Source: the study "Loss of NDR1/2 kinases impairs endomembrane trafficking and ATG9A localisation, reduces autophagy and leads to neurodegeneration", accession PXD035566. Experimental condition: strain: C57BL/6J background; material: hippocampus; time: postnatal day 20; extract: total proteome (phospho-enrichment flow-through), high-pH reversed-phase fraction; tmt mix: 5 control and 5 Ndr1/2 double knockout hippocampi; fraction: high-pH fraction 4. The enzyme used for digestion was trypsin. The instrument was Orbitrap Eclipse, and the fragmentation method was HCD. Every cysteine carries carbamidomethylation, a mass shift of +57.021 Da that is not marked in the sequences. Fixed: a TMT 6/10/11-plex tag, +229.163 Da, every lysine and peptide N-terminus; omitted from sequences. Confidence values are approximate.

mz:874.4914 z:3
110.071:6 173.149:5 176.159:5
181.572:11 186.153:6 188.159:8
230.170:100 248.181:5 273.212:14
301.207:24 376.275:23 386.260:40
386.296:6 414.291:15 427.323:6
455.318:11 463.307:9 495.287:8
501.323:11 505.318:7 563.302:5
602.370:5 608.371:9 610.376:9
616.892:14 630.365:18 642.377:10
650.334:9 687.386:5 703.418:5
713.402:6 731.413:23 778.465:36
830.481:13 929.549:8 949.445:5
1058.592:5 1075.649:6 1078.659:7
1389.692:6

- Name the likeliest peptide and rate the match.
  ALSETVVEESDPKPAFSK (confidence 0.99)

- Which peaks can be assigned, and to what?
  230.170 = whole tag, 273.212 = a1+, 301.207 = b1+, 376.275 = y1+, 386.296 = a2+, 414.291 = b2+, 427.323 = internal-PK-CO, 455.318 = internal-PK, 463.307 = y2+, 501.323 = b3+, 602.370 = a4+, 610.376 = y3+, 616.892 = y7++, 630.365 = b4+, 703.418 = a5+, 713.402 = b5-H2O+, 731.413 = b5+, 778.465 = y5+, 830.481 = b6+, 929.549 = b7+, 1058.592 = b8+, 1389.692 = b11+

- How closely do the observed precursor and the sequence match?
  Theoretical m/z = 874.4929, thus error = -1.7 ppm.

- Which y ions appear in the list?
  y1, y2, y3, y5 and y7.

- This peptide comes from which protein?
  Volume-regulated anion channel subunit LRRC8A (Lrrc8a, Q80WG5), residues 172 to 189.